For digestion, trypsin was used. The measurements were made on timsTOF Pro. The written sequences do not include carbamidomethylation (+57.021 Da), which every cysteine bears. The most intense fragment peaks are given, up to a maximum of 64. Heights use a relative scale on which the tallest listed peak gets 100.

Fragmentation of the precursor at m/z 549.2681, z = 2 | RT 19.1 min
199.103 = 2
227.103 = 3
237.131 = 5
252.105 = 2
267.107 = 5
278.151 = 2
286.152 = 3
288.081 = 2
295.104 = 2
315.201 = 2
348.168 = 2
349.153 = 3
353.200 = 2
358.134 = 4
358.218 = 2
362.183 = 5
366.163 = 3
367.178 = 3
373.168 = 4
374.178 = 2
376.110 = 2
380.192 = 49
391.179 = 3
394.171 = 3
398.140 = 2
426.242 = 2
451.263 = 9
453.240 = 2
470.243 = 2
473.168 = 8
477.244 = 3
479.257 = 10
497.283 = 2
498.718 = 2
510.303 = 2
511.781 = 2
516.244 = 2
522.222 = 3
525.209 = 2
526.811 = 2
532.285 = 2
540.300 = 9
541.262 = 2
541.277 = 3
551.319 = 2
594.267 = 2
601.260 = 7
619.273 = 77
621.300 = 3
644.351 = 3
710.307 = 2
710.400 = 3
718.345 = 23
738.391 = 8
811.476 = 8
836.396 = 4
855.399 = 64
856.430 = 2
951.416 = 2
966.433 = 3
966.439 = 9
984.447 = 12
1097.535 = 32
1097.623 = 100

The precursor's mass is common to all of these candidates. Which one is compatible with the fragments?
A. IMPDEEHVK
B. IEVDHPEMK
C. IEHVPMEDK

IEHVPMEDK, labeled C.

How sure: near certain
Annotated peaks: 619.273 = y5, 855.399 = y7, 380.192 = b3, 718.345 = y6, 984.447 = y8, 479.257 = b4, 451.263 = a4, 473.168 = int PMED, 601.260 = y5-H2O, 267.107 = int EH, 362.183 = b3-H2O, 373.168 = y3-H2O, 836.396 = b7, 391.179 = y3, 522.222 = y4, 966.433 = y8-H2O, 951.416 = b8